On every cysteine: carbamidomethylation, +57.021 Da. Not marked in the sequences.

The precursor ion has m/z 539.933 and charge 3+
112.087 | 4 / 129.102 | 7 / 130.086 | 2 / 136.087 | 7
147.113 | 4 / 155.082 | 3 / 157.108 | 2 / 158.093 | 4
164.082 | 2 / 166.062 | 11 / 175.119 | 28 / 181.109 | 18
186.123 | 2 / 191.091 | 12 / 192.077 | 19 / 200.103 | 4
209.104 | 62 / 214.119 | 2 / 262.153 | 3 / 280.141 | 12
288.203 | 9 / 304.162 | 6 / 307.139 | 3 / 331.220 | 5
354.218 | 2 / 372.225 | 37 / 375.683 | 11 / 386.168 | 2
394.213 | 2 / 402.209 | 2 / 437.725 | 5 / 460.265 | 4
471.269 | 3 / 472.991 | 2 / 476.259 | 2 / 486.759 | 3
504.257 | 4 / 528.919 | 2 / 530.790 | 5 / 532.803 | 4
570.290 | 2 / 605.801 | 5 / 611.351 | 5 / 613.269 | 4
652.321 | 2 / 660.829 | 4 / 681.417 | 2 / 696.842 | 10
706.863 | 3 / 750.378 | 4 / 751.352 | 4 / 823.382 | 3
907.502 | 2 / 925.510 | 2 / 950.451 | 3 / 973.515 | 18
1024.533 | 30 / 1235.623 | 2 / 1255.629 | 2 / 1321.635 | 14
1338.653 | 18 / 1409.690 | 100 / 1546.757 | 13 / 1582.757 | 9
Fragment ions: 175.119 [y1] | 331.220 [y2] | 460.265 [y3] | 1024.533 [y9] | 605.801 [y11²⁺] | 1338.653 [y12] | 1409.690 [y13] | 1546.757 [y14] | 209.104 [b2] | 280.141 [b3] | 157.108 [y1-H2O] | 158.093 [y1-NH3] | 823.382 [y7-NH3] | 504.257 [y9-NH3²⁺] | 1321.635 [y12-NH3] | 660.829 [y12-H2O²⁺] | 696.842 [y13-NH3²⁺] | 191.091 [b2-H2O] | 181.109 [a2] | 200.103 [internal-AQ] | 386.168 [internal-AQAD] | 112.087 [R-NH3 immonium]
Shortlist:
* AHAQADLAAHGDERR (prob. 0.99)
Modifications: none
Elemental formula: C65H104N26O23
Theoretical neutral mass: 1616.7768 Da
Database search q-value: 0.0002
Source protein: Aerobic cobaltochelatase subunit CobN (cobN, A0ABY3Z2L9)
Residues: 967-981
Neutral mass: 1616.777 Da

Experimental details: Derived from Streptomyces rimosus subsp. rimosus. Sample details: material: cells. The proteins had been digested by trypsin. The spectra were recorded on Q Exactive HF. Processing: isotope clusters collapsed and converted to charge 1; other peaks left as measured.